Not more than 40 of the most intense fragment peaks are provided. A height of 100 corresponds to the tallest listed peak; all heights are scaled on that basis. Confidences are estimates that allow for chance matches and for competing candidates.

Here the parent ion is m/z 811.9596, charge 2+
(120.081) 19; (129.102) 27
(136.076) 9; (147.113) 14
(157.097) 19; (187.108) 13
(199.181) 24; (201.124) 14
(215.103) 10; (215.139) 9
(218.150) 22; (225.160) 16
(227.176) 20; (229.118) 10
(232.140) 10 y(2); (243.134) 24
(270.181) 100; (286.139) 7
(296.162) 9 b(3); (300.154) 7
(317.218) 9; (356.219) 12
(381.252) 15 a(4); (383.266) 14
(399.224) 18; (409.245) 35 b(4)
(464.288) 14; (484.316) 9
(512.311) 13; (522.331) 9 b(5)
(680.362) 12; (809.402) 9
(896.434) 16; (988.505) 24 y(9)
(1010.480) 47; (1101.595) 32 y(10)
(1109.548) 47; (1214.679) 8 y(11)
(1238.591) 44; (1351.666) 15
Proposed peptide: [Gln->pyro-Glu]-QALLIIDEIQTGIGR
P(correct): 90%
Mods: cyclisation to pyroglutamate on the N-terminus; Precursor error: +0.4 ppm; Backbone bonds with an ion: 5 of 14; Protein's organism: Bacillus subtilis; Precursor neutral mass: 1621.905 Da; Order not fixed by the main ion series: Q1-L3, D7-I13, G14-R15

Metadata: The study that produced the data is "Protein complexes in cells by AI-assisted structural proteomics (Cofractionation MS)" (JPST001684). Derived from Bacillus subtilis subsp. subtilis str. 168. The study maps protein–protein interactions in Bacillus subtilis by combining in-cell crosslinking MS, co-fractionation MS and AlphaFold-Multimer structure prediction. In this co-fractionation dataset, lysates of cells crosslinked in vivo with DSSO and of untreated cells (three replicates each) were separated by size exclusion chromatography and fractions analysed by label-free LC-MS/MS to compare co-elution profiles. Sample conditions: strain: 168. Digest: trypsin. Acquisition instrument: Q Exactive.